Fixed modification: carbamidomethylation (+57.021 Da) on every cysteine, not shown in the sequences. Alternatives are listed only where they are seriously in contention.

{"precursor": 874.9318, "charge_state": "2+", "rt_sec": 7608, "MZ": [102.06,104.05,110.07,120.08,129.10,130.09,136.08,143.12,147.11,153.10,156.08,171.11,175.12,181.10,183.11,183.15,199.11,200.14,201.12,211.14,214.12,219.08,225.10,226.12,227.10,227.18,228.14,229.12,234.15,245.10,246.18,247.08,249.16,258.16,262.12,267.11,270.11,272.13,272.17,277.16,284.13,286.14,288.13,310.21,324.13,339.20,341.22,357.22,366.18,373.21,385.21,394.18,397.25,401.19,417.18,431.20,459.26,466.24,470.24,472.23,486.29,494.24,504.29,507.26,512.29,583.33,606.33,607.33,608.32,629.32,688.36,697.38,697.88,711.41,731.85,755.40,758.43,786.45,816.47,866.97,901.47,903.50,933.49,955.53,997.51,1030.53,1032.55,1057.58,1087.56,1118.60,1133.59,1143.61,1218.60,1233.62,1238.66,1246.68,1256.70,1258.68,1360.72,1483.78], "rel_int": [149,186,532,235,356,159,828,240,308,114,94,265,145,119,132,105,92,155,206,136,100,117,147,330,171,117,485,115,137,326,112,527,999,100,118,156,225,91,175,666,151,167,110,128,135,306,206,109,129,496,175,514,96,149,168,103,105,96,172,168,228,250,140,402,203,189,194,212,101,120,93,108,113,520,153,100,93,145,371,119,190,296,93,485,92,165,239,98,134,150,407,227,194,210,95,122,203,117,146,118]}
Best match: MDIGVDYPFPQLPEK
Confidence in the match: very likely
PTMs: none | Molecular formula: C81H121N17O24S | Calculated monoisotopic mass: 1747.8491 Da | Error: -0.0 ppm | Matched intensity: 30% | From protein: Vacuolar transporter chaperone complex subunit 4 (VTC4, Q59PH5) | Observed mass: 1747.849 Da
Assignments:
102.06,immonium E
104.05,immonium M
120.08,immonium F
129.10,y1-H2O+
130.09,y1-NH3+
136.08,immonium Y
147.11,y1+
219.08,a2+
247.08,b2+
272.13,internal GVD
286.14,internal DIG
339.20,internal PQL
373.21,y3+
385.21,internal DIGV
417.18,b4+
470.24,internal PFPQ
486.29,y4+
583.33,internal PFPQL
711.41,y6+
955.53,y8+
1118.60,y9+
1233.62,y10+
Likely co-fragmented peptide: YILNLTESPIVICSK (2+, m/z 875.48): y2+ 234.15, b2+ 277.16, y3+ 394.18, b4+ 504.29, y4+ 507.26, y5+ 606.33, y7+ 816.47, y8+ 903.50, y9+ 1032.55, y10+ 1133.59, y11+ 1246.68, y12+ 1360.72

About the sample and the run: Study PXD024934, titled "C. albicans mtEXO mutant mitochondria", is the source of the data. The sample was sourced from Candida albicans. Sample conditions: material: isolated mitochondria; extract: FASP trypsin digest. The peptides come from proteins digested with trypsin. Fragmentation was carried out by HCD, with LTQ Orbitrap Elite as the instrument.